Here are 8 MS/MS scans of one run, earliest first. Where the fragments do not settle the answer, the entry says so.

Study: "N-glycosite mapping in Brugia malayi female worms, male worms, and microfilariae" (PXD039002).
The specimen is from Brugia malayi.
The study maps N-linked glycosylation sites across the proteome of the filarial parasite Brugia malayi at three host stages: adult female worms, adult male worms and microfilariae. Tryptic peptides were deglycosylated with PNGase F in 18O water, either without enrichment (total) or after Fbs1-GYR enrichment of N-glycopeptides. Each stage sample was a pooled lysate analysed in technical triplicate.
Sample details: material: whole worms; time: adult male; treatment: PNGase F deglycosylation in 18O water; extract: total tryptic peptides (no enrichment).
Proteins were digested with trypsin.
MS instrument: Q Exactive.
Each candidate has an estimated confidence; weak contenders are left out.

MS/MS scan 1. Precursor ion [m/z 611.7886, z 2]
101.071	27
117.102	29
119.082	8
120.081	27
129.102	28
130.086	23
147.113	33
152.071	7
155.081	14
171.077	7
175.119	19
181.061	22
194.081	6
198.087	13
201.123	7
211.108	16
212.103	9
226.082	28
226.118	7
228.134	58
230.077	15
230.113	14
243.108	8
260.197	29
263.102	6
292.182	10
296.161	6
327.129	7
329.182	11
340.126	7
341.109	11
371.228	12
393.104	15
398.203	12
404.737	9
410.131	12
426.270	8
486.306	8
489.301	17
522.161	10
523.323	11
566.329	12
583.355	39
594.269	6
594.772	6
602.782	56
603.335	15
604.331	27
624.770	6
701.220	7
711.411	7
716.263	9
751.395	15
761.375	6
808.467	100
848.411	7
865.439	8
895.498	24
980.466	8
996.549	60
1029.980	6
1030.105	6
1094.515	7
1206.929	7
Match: QNDNFDTQLK, 99%
PTMs: none
Error: +0.1 ppm
Assigned peaks:
* 101.071 = a1
* 120.081 = Imm-F
* 129.102 = y1-H2O
* 130.086 = y1-NH3
* 147.113 = y1
* 226.082 = b2-NH3
* 243.108 = b2
* 260.197 = y2
* 340.126 = b3-H2O
* 341.109 = b3-NH3
* 371.228 = y3-NH3
* 489.301 = y4
* 602.782 = precursor-H2O 2+
* 604.331 = y5
* 716.263 = b6-H2O
* 751.395 = y6
* 848.411 = y7-NH3
* 865.439 = y7
* 980.466 = y8
* 1094.515 = y9
Looks chimeric with: VQTSPGAPPTLR (2+, m/z 612.34): y1 175.119, b2 228.134, b3 329.182, y4 486.306, y5 583.355, y7 711.411, y8 808.467, y9 895.498, y10 996.549

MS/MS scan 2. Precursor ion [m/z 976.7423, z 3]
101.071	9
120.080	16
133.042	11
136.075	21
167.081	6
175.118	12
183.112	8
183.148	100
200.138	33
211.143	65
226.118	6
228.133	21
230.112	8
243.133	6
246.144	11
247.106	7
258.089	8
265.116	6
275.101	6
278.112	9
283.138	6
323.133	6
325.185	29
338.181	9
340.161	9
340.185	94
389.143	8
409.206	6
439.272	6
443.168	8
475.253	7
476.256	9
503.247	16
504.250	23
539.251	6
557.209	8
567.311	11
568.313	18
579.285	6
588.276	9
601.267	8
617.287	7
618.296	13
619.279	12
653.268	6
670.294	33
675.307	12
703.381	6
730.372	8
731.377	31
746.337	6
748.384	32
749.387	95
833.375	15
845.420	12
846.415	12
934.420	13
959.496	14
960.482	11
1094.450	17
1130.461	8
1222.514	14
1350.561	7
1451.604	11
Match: NPQGC[Carbamidomethyl]IPC[Carbamidomethyl]FC[Carbamidomethyl]SGVTQQC[Carbamidomethyl]TSASSYYR, 99%
PTMs: carbamidomethylation on C5, carbamidomethylation on C8, carbamidomethylation on C10 and carbamidomethylation on C17
Error: -1.5 ppm
Assigned peaks:
* 101.071 = Imm-Q
* 120.080 = Imm-F
* 133.042 = Imm-C(cam)
* 136.075 = Imm-Y
* 175.118 = y1
* 283.138 = PQG internal
* 323.133 = b3-NH3
* 338.181 = y2
* 340.161 = b3
* 443.168 = PQGC[Carbamidomethyl] internal
* 557.209 = b5
* 588.276 = y4
* 653.268 = b6-NH3
* 670.294 = b6
* 675.307 = y5
* 746.337 = y6
* 833.375 = y7
* 934.420 = y8
* 1094.450 = y9
* 1222.514 = y10
* 1350.561 = y11
* 1451.604 = y12

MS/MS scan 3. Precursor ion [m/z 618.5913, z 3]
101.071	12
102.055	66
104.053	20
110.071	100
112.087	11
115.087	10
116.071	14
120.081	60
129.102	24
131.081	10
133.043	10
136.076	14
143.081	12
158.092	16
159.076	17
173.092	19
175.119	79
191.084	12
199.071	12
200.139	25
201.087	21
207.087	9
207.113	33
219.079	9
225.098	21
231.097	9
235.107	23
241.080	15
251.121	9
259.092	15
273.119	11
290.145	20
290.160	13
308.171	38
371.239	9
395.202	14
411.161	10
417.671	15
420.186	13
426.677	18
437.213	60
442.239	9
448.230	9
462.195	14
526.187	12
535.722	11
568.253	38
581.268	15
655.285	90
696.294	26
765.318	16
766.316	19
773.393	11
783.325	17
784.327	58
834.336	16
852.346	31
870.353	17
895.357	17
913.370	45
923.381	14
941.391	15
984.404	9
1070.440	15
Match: AVHSADDSSAEESMFDR, 99%
PTMs: none
Error: -0.7 ppm
Assigned peaks:
* 102.055 = Imm-E
* 104.053 = Imm-M
* 110.071 = Imm-H
* 112.087 = Imm-R-NH3
* 120.081 = Imm-F
* 131.081 = SA-CO internal
* 158.092 = y1-NH3
* 159.076 = SA internal
* 173.092 = AE-CO internal
* 175.119 = y1
* 191.084 = SM-CO internal
* 201.087 = AE internal
* 207.087 = HS-H2O internal
* 219.079 = SM internal
* 225.098 = HS internal
* 231.097 = EE-CO internal
* 241.080 = EE-H2O internal
* 259.092 = EE internal
* 273.119 = y2-NH3
* 290.145 = y2
* 290.160 = b3-H2O
* 308.171 = b3
* 395.202 = b4
* 411.161 = HSAD internal
* 420.186 = y3-NH3
* 426.677 = b9-H2O 2+
* 437.213 = y3
* 448.230 = b5-H2O
* 462.195 = b10-H2O 2+
* 535.722 = b11 2+
* 568.253 = y4
* 581.268 = b6
* 655.285 = y5
* 696.294 = b7
* 765.318 = b8-H2O
* 766.316 = y6-H2O
* 783.325 = b8
* 784.327 = y6
* 852.346 = b9-H2O
* 870.353 = b9
* 895.357 = y7-H2O
* 913.370 = y7
* 923.381 = b10-H2O
* 941.391 = b10
* 984.404 = y8
* 1070.440 = b11

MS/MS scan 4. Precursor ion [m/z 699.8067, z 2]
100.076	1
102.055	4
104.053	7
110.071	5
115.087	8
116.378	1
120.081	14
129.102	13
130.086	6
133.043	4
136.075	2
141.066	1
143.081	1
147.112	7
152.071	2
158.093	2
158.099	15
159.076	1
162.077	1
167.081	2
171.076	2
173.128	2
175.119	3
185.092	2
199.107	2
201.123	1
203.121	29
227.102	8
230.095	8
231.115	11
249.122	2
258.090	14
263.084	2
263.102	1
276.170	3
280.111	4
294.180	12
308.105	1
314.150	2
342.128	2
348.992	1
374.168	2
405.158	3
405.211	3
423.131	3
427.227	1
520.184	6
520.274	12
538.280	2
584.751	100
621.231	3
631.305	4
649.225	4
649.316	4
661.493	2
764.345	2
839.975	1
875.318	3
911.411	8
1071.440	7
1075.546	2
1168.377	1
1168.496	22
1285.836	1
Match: MVPC[Carbamidomethyl]FDEPEFK, 99%
PTMs: carbamidomethylation on C4
Error: -0.5 ppm
Assigned peaks:
* 102.055 = Imm-E
* 104.053 = Imm-M
* 120.081 = Imm-F
* 129.102 = y1-H2O
* 130.086 = y1-NH3
* 133.043 = Imm-C(cam)
* 147.112 = y1
* 199.107 = EP-CO internal
* 203.121 = a2
* 227.102 = EP internal
* 230.095 = PC[Carbamidomethyl]-CO internal
* 231.115 = b2
* 258.090 = PC[Carbamidomethyl] internal
* 263.102 = FD internal
* 276.170 = y2-H2O
* 280.111 = C[Carbamidomethyl]F-CO internal
* 294.180 = y2
* 308.105 = C[Carbamidomethyl]F internal
* 342.128 = DEP internal
* 374.168 = PEF internal
* 405.158 = PC[Carbamidomethyl]F internal
* 405.211 = y3-H2O
* 423.131 = C[Carbamidomethyl]FD internal
* 520.184 = PC[Carbamidomethyl]FD internal
* 520.274 = y4
* 584.751 = y9 2+
* 631.305 = y5-H2O
* 649.225 = PC[Carbamidomethyl]FDE internal
* 649.316 = y5
* 764.345 = y6
* 911.411 = y7
* 1071.440 = y8
* 1168.496 = y9

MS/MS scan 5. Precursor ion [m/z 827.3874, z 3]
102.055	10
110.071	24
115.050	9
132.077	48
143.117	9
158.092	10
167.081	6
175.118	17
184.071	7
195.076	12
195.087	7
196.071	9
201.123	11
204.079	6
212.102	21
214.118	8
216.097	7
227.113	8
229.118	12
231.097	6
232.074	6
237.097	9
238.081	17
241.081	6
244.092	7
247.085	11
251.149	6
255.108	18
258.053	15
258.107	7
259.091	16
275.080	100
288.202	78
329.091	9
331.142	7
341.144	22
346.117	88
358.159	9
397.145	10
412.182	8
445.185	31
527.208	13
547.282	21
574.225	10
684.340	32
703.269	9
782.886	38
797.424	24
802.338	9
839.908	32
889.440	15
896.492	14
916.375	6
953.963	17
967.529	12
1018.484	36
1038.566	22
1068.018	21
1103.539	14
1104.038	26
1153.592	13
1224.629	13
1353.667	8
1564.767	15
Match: NC[Carbamidomethyl]AVEEVNPNEADAAVIHGSDLR, 99%
PTMs: carbamidomethylation on C2
Error: +0.2 ppm
Assigned peaks:
* 102.055 = Imm-E
* 110.071 = Imm-H
* 158.092 = y1-NH3
* 175.118 = y1
* 195.087 = HG internal
* 201.123 = VE-CO internal
* 204.079 = C[Carbamidomethyl]A-CO internal
* 212.102 = NP internal
* 214.118 = VN internal
* 216.097 = NE-CO internal
* 229.118 = VE internal
* 231.097 = EE-CO internal
* 232.074 = C[Carbamidomethyl]A internal
* 241.081 = EE-H2O internal
* 244.092 = NE internal
* 247.085 = a2
* 251.149 = IH internal
* 258.053 = b2-NH3
* 258.107 = ADA internal
* 259.091 = EE internal
* 275.080 = b2
* 288.202 = y2
* 329.091 = b3-NH3
* 331.142 = C[Carbamidomethyl]AV internal
* 341.144 = PNE internal
* 346.117 = b3
* 358.159 = VEE internal
* 397.145 = HGSD internal
* 412.182 = PNEA internal
* 445.185 = b4
* 527.208 = PNEAD internal
* 547.282 = y5
* 574.225 = b5
* 684.340 = y6
* 703.269 = b6
* 782.886 = y15 2+
* 797.424 = y7
* 802.338 = b7
* 839.908 = y16 2+
* 889.440 = y17 2+
* 896.492 = y8
* 916.375 = b8
* 953.963 = y18 2+
* 967.529 = y9
* 1018.484 = y19 2+
* 1038.566 = y10
* 1068.018 = y20 2+
* 1103.539 = y21 2+
* 1104.038 = y21 2+ isotope
* 1153.592 = y11
* 1224.629 = y12
* 1353.667 = y13
* 1564.767 = y15

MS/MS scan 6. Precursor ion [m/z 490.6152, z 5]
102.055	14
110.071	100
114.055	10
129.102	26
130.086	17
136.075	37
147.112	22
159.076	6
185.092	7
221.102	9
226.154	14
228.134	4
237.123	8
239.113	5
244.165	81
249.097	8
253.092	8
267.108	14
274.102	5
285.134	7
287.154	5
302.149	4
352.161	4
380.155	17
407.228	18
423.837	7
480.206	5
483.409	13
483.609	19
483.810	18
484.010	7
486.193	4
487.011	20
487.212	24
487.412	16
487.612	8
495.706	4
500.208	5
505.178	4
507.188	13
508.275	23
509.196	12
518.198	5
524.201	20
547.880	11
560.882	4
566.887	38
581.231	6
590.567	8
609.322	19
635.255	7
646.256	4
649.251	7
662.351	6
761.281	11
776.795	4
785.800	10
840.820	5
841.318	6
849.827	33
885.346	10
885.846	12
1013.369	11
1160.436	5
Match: [Acetyl]-AEHEHDHDFHTGDAGAATTYPK, 99%
PTMs: acetylation on the N-terminus
Error: +1.2 ppm
Assigned peaks:
* 102.055 = Imm-E
* 110.071 = Imm-H
* 114.055 = b1
* 129.102 = y1-H2O
* 130.086 = y1-NH3
* 136.075 = Imm-Y
* 147.112 = y1
* 159.076 = TG internal
* 221.102 = HT-H2O internal
* 226.154 = y2-H2O
* 239.113 = HT internal
* 244.165 = y2
* 249.097 = EH-H2O internal
* 253.092 = HD internal
* 267.108 = EH internal
* 274.102 = TGD internal
* 285.134 = FH internal
* 352.161 = a3
* 380.155 = b3
* 407.228 = y3
* 487.011 = precursor-H2O 5+
* 487.212 = precursor-NH3 5+
* 487.412 = precursor-NH3 5+ isotope
* 487.612 = precursor-NH3 5+ 2nd isotope
* 505.178 = HDHD internal
* 507.188 = b8 2+
* 508.275 = y4
* 509.196 = b4
* 524.201 = b13 3+
* 547.880 = b14 3+
* 566.887 = b15 3+
* 590.567 = b16 3+
* 609.322 = y5
* 646.256 = b5
* 649.251 = b10 2+
* 662.351 = y6-H2O
* 761.281 = b6
* 776.795 = b13-H2O 2+
* 785.800 = b13 2+
* 840.820 = b15-H2O 2+
* 841.318 = b15-H2O 2+ isotope
* 849.827 = b15 2+
* 885.346 = b16 2+
* 885.846 = b16 2+ isotope
* 1013.369 = b8
* 1160.436 = b9

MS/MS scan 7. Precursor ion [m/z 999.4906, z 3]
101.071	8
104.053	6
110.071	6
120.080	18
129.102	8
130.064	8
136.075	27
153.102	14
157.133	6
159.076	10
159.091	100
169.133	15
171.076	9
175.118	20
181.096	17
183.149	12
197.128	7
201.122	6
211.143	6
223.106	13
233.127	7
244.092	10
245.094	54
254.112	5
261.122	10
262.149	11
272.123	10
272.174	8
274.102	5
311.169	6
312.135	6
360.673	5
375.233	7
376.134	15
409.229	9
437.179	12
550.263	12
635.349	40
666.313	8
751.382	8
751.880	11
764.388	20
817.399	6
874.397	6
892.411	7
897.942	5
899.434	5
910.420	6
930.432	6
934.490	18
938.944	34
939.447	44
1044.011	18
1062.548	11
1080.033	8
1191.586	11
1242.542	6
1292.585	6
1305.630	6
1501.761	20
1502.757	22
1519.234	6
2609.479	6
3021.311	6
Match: SYWLSTTAPIPM[Oxidation]MPVNEQGIEPYISR, 50% / SYWLSTTAPIPMM[Oxidation]PVNEQGIEPYISR, 45%
Assigned peaks (top candidate):
* 101.071 = Imm-Q
* 104.053 = Imm-M
* 136.075 = Imm-Y
* 159.091 = Imm-W
* 169.133 = PV-CO internal
* 175.118 = y1
* 183.149 = PI-CO internal
* 197.128 = PV internal
* 201.122 = LS internal
* 211.143 = PI internal
* 223.106 = a2
* 233.127 = PY-CO internal
* 244.092 = NE internal
* 245.094 = PM[Oxidation] internal
* 261.122 = PY internal
* 262.149 = y2
* 311.169 = PVN internal
* 375.233 = y3
* 376.134 = PM[Oxidation]M internal
* 437.179 = b3
* 550.263 = b4
* 635.349 = y5
* 751.382 = y13 2+
* 751.880 = y13 2+ isotope
* 764.388 = y6
* 892.411 = b8-H2O
* 910.420 = b8
* 930.432 = y16-NH3 2+
* 934.490 = y8
* 938.944 = y16 2+
* 939.447 = y16 2+ isotope
* 1044.011 = y18 2+
* 1062.548 = y9
* 1191.586 = y10
* 1305.630 = y11
* 1501.761 = y13
* 1502.757 = y13 isotope

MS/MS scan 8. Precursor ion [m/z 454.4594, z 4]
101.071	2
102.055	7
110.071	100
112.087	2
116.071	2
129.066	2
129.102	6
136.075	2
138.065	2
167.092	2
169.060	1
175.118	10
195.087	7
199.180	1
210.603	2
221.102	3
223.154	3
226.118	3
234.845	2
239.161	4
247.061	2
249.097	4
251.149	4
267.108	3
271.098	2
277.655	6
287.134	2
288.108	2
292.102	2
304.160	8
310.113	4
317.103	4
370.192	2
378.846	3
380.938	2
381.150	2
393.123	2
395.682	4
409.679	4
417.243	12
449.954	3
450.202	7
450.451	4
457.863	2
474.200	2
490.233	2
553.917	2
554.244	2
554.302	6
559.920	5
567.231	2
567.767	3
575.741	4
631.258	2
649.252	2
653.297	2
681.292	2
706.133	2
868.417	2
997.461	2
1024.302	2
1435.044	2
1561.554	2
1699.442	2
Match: HGDKNEHEEGQHLER, 99%
PTMs: none
Error: -0.4 ppm
Assigned peaks:
* 101.071 = Imm-Q
* 102.055 = Imm-E
* 110.071 = Imm-H
* 112.087 = Imm-R-NH3
* 167.092 = a2
* 175.118 = y1
* 195.087 = b2
* 210.603 = b4-H2O 2+
* 223.154 = HL-CO internal
* 249.097 = EH-H2O internal
* 251.149 = HL internal
* 267.108 = EH internal
* 277.655 = y4 2+
* 287.134 = y2-NH3
* 292.102 = b3-H2O
* 304.160 = y2
* 310.113 = b3
* 370.192 = y6 2+
* 378.846 = y9 3+
* 381.150 = NEH internal
* 409.679 = b7 2+
* 417.243 = y3
* 449.954 = precursor-H2O 4+
* 450.202 = precursor-NH3 4+
* 450.451 = precursor-NH3 4+ isotope
* 474.200 = b8 2+
* 490.233 = y8-H2O 2+
* 554.302 = y4
* 559.920 = y14 3+
* 567.231 = b10 2+
* 567.767 = y9 2+
* 631.258 = b11 2+
* 653.297 = a6
* 681.292 = b6
* 868.417 = y7
* 997.461 = y8